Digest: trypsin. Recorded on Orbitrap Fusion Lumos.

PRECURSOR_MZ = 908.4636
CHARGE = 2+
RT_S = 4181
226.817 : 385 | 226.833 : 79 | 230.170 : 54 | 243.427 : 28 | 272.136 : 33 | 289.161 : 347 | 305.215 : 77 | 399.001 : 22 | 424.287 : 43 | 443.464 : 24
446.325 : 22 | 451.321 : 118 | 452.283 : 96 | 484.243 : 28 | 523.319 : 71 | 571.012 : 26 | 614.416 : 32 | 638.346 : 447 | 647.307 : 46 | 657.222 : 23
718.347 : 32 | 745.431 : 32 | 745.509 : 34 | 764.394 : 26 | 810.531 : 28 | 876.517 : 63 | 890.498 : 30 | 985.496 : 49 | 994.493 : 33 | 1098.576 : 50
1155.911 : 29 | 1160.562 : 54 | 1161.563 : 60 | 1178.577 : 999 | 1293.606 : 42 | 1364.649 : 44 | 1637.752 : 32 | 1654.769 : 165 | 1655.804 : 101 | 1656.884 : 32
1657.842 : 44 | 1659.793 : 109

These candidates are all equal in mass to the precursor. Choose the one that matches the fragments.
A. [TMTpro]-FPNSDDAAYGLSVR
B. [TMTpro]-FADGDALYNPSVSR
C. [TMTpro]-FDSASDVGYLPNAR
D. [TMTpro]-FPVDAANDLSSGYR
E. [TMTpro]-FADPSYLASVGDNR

E, which is [TMTpro]-FADPSYLASVGDNR.

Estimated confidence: 99%
Assignments: 289.161 y2 +NR; 647.307 y6; 718.347 y7 +A; 994.493 y9 +YL; 1178.577 y11 +PS; 1293.606 y12 +D; 1364.649 y13 +A; 452.283 b1 +[TMTpro]-F; 523.319 b2 +A; 638.346 b3 +D; 985.496 b6 +PSY; 1098.576 b7 +L; 272.136 y2-NH3; 1160.562 y11-H2O; 424.287 a1; 305.215 cleaved tag; 1161.563 y11-H2O 13C